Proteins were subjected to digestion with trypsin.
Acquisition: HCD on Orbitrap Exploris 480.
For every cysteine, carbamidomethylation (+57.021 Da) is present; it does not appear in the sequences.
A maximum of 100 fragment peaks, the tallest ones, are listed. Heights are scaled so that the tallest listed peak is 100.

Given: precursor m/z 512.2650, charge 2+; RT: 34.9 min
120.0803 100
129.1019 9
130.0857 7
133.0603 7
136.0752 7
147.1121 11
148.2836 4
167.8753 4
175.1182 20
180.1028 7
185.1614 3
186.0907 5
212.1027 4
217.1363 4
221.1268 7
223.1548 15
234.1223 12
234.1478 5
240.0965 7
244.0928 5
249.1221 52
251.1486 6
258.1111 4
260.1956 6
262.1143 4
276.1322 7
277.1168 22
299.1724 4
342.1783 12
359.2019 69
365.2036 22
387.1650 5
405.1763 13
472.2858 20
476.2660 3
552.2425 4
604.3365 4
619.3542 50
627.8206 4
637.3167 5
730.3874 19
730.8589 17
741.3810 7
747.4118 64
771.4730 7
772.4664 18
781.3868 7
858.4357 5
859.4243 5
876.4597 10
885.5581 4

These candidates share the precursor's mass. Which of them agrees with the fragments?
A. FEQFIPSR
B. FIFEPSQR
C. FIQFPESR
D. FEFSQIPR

A - FEQFIPSR.

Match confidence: 99%
Peak identities: y1 175.1182, y3 359.2019, y4 472.2858, y5 619.3542, y6 747.4118, y7 876.4597, b2 277.1168, b3 405.1763, b4 552.2425, y3-NH3 342.1783, y6-NH3 730.3874, y6-H2O(2+) 365.2036, y7-H2O 858.4357, y7-NH3 859.4243, b3-H2O 387.1650, a2 249.1221, internal QF 276.1322, immonium F 120.0803